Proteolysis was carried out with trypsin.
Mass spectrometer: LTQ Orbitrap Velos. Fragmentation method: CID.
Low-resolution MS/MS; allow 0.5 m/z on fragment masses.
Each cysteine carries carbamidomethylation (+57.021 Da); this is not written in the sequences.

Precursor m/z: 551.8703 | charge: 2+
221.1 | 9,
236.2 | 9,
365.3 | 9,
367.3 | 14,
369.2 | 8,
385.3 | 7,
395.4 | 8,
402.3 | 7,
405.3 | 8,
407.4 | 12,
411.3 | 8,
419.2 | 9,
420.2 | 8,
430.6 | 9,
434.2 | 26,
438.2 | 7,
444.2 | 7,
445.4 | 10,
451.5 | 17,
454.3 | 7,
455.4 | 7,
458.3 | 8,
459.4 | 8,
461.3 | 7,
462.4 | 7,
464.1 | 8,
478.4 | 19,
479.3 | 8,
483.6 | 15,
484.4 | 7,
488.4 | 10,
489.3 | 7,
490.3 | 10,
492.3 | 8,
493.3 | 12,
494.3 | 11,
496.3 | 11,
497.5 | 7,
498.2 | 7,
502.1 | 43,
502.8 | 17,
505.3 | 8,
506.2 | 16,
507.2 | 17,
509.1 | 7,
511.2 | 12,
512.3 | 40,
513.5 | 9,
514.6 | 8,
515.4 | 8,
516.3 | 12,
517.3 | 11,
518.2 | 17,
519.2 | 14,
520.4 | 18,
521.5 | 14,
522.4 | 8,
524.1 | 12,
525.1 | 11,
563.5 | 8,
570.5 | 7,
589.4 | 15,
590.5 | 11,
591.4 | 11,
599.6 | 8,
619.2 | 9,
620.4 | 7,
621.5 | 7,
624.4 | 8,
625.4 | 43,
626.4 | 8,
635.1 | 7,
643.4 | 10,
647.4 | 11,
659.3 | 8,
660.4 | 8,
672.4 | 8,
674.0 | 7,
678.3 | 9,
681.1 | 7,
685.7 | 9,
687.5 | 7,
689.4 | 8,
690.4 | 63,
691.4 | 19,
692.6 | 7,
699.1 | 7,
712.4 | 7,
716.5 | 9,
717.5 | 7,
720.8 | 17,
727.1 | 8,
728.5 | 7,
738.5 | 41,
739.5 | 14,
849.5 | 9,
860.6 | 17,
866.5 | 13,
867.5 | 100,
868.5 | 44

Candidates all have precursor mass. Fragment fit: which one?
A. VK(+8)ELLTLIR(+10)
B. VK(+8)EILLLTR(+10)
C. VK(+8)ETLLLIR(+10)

Choice A (VK(+8)ELLTLIR(+10)). Matching the b and y ions to the spectrum gives 13 for A, 11 for B and 10 for C.

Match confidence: 99%
Matched peaks: 236.2 = b2, 365.3 = b3, 411.3 = y3, 461.3 = b4-NH3, 478.4 = b4, 479.3 = b4 isotope, 512.3 = y4, 513.5 = y4 isotope, 625.4 = y5, 626.4 = y5 isotope, 738.5 = y6, 739.5 = y6 isotope, 849.5 = y7-H2O, 867.5 = y7, 868.5 = y7 isotope